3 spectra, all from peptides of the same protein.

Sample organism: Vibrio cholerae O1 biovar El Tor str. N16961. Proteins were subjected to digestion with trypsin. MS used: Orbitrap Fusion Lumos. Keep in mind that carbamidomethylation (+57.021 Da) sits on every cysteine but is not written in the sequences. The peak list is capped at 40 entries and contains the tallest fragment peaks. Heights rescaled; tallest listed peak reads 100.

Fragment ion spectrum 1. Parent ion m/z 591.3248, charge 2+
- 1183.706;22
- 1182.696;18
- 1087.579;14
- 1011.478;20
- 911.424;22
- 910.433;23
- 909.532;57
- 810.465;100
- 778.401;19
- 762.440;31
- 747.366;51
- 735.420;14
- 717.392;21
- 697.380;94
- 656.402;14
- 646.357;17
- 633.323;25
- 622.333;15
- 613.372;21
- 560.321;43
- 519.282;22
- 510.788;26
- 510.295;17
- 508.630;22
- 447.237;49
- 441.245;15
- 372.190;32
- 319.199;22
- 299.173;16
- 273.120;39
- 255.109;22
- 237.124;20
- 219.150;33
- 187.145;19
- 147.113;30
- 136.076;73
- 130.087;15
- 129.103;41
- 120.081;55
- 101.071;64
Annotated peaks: 147.113 [y1], 447.237 [y4], 560.321 [y5], 697.380 [y6], 810.465 [y7], 909.532 [y8], 273.120 [b3], 372.190 [b4], 622.333 [b6], 735.420 [b7], 129.103 [y1-H2O], 130.087 [y1-NH3], 510.788 [y9-NH3 2+], 255.109 [b3-H2O], 101.071 [imm(Q)]
Candidates:
1. GSQVIHIGGWK - very strong, 99%
Further peaks fit a co-eluting peptide: LGQAAFTATYNNAETAK (3+), giving 299.173 [b3], 319.199 [y3], 441.245 [b5], 519.282 [y5], 633.323 [y6], 747.366 [y7], 910.433 [y8], 1011.478 [y9]

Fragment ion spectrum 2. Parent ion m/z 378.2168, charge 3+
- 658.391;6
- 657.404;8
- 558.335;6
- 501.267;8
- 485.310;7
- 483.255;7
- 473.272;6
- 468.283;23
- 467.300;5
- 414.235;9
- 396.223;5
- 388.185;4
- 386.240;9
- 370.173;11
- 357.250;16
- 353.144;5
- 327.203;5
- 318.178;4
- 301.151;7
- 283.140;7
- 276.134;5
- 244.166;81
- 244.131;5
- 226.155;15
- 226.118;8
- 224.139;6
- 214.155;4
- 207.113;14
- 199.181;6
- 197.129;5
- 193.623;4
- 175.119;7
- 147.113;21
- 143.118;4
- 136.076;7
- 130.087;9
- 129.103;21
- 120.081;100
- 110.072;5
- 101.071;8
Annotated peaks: 147.113 [y1], 244.166 [y2], 357.250 [y3], 485.310 [y4], 244.131 [b2], 301.151 [b3], 414.235 [b4], 501.267 [b5], 129.103 [y1-H2O], 130.087 [y1-NH3], 226.155 [y2-H2O], 467.300 [y4-H2O], 468.283 [y4-NH3], 226.118 [b2-H2O], 283.140 [b3-H2O], 396.223 [b4-H2O], 483.255 [b5-H2O], 386.240 [a4], 473.272 [a5], 276.134 [internal-FQ], 101.071 [imm(Q)], 120.081 [imm(F)]
Candidates:
1. DKGISFQLPK - very strong, 99%

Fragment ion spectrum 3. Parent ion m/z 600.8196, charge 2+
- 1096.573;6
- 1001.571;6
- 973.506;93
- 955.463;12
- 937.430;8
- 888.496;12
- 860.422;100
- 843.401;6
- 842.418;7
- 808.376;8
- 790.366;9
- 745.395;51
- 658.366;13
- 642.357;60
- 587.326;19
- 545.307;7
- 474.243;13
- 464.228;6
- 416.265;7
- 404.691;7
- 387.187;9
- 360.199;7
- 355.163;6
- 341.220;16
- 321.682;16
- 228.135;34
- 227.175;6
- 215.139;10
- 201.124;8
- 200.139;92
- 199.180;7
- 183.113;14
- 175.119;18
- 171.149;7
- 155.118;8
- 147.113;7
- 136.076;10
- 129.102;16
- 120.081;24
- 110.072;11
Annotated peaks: 175.119 [y1], 360.199 [y3], 474.243 [y4], 587.326 [y5], 658.366 [y6], 745.395 [y7], 860.422 [y8], 973.506 [y9], 228.135 [b2], 341.220 [b3], 842.418 [y8-H2O], 843.401 [y8-NH3], 200.139 [a2], 199.180 [internal-LL-CO], 227.175 [internal-LL], 387.187 [internal-LDSA]
Candidates:
1. NLLDSALNGQR - very strong, 99%

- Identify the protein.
  Acyl protein synthase/acyl-CoA reductase RfbN (VC_0251, Q9KV99).

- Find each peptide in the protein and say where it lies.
  DKGISFQLPK (219-228), GSQVIHIGGWK (229-239), NLLDSALNGQR (470-480).

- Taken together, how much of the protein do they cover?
  They cover 4% of the protein, 32 of its 825 residues.